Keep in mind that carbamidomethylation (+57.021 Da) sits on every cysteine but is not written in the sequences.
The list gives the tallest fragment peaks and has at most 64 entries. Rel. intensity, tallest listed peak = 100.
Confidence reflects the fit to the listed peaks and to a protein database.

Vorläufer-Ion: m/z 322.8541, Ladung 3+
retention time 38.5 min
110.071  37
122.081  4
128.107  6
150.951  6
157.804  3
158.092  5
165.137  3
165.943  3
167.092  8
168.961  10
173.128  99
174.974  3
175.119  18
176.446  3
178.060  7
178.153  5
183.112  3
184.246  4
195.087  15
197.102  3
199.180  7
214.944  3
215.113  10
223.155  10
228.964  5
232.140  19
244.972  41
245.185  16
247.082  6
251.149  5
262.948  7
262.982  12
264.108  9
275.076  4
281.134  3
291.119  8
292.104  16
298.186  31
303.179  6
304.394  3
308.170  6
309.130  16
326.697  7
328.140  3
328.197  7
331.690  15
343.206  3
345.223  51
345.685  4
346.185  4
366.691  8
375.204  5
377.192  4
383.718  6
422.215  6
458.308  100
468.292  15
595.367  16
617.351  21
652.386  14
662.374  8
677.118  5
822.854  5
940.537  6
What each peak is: imm H at 110.071; y1-NH3 at 158.092; internal-GH-CO at 167.092; a2 at 173.128; y1 at 175.119; b2-H2O at 183.112; internal-GH at 195.087; y2-NH3 at 215.113; internal-HL-CO at 223.155; y2 at 232.140; internal-HL at 251.149; y5++ at 298.186; internal-GHL at 308.170; internal-NGH at 309.130; y6++ at 326.697; y3-NH3 at 328.197; y3 at 345.223; y7-NH3++ at 375.204; y7++ at 383.718; internal-LNGH at 422.215; y4 at 458.308; y5 at 595.367; y6 at 652.386
Proposed peptide: SLNGHLLGR - secure, 99%
Modified residues: none
Formula: C41H71N15O12
Mass error: -0.2 ppm
Bond coverage: 7 of 8
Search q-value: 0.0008
Precursor neutral mass: 965.540 Da

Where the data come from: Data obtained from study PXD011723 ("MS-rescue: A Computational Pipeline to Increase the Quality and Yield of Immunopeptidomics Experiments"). The sample was obtained from Homo sapiens. Experimental condition: strain: Jurkat; material: cells; health: T-cell acute lymphoblastic leukemia; treatment: lysis with Triton X-100; dose: 0.113% (w/v); detergent concentration: high relative to critical micelle concentration; extract: HLA class I immunoprecipitation (W6/32); fraction: pooled odd fractions. Prep note: protease digestion skipped. Instrument used: Orbitrap Fusion Lumos.